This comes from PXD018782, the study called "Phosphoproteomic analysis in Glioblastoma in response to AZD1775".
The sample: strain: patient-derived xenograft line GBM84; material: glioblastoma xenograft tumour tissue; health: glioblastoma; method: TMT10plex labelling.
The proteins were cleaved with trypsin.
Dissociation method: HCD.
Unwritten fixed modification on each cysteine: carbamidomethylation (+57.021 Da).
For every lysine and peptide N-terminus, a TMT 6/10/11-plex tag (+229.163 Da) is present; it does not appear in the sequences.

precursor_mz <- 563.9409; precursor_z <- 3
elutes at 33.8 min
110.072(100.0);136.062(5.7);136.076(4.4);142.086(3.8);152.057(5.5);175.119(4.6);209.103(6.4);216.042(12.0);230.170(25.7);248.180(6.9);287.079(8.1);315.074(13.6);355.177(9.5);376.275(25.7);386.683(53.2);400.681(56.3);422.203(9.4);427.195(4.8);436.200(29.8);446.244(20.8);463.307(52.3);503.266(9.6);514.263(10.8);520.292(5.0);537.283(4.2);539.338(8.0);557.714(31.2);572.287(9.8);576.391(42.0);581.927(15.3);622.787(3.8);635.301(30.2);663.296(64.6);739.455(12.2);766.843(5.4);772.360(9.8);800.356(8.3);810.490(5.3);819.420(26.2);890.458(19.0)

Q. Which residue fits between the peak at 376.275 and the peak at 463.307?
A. It works out to 87.032, which fits serine (S) (residue mass 87.032).

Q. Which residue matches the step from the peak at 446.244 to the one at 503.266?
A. The residue matching the gap of 57.022 is glycine (G), residue mass 57.021.

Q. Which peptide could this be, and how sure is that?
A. TDGCHAY[Phospho]LSK (99%)

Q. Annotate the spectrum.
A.
- 110.072: imm(H)
- 663.296: b4
- 400.681: b5++
- 463.307: y2
- 576.391: y3
- 557.714: b7++
- 635.301: a4
- 436.200: b6++
- 819.420: y4
- 230.170: whole tag
- 376.275: y1
- 446.244: b2
- 890.458: y5
- 315.074: AY[Phospho] internal
- 216.042: imm(Y(ph))
- 514.263: y6++
- 772.360: a5
- 503.266: b3
- 800.356: b5
- 287.079: AY[Phospho]-CO internal
- 209.103: HA internal
- 427.195: b6-H2O++
- 136.076: imm(Y)
- 622.787: y8++

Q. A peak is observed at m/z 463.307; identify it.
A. The peak at m/z 463.307 is y2: the last 2 residues (SK), charge 1+.